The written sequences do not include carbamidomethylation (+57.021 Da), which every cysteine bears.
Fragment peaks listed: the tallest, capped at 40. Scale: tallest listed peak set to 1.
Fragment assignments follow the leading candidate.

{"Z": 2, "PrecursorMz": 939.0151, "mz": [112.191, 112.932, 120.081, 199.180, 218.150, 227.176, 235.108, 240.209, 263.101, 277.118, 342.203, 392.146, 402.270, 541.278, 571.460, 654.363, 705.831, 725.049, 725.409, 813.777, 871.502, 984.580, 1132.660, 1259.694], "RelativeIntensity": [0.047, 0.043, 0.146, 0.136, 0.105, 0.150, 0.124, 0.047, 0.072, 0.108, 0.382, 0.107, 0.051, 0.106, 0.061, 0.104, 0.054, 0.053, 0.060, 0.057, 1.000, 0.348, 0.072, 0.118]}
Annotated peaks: 218.150 is y2+ +AK; 402.270 is y4+ +AI; 871.502 is y8+; 984.580 is y9+ +L; 1259.694 is y11+ +QF; 227.176 is b2+ +LL; 342.203 is b3+ +D; 199.180 is a2+; 235.108 is internal DF-CO; 263.101 is internal DF; 277.118 is internal FE; 392.146 is internal DFE; 541.278 is internal PMLQA; 654.363 is internal PMLQAI; 120.081 is imm(F)
Proposed peptide: LLDFEQFLPMLQAIAK
Match probability: 90%
PTMs: none
Calculated mass: 1876.0168 Da
Mass error: -0.6 ppm
Intensity explained: 86%

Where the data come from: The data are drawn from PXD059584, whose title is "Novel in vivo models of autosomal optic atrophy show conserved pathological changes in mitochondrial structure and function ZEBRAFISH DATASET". Species sampled: Danio rerio. The sample: material: larval heads. The enzyme used for digestion was trypsin. Spectra were acquired on Q Exactive. Processing: isotope clusters collapsed and converted to charge 1; other peaks left as measured.